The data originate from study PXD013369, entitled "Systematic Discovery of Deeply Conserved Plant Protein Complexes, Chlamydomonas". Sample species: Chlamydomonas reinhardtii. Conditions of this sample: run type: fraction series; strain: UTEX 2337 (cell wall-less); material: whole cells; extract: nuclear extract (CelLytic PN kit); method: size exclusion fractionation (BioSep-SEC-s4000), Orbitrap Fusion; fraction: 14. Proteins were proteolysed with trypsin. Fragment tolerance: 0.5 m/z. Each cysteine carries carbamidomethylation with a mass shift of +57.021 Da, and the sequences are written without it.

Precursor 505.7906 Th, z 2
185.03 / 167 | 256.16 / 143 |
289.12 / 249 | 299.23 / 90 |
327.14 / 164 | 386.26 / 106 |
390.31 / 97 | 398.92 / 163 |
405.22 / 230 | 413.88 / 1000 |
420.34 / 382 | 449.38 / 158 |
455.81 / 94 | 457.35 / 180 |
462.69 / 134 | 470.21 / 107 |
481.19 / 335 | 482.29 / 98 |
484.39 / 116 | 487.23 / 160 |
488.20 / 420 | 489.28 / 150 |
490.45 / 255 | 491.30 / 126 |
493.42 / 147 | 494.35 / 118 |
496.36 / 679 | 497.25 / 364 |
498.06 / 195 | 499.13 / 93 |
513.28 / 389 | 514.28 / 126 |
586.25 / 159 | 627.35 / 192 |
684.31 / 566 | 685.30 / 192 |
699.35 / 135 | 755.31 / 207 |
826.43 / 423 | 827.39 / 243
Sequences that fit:
- IAAAGNPQIR	firm
Mods: none | Formula: C43H75N15O13 | Calculated monoisotopic mass: 1009.5669 Da | Matched intensity: 49% | Protein's organism: Chlamydomonas reinhardtii | Precursor neutral mass: 1009.567 Da
Ion assignments: 513.28 = y4, 627.35 = y5, 684.31 = y6, 755.31 = y7, 826.43 = y8, 413.88 = y8 2+, 449.38 = y9 2+, 185.03 = b2, 256.16 = b3, 327.14 = b4, 481.19 = b6-NH3, 299.23 = a4, 470.21 = a6, 482.29 = b6-NH3 isotope, 514.28 = y4 isotope, 685.30 = y6 isotope, 827.39 = y8 isotope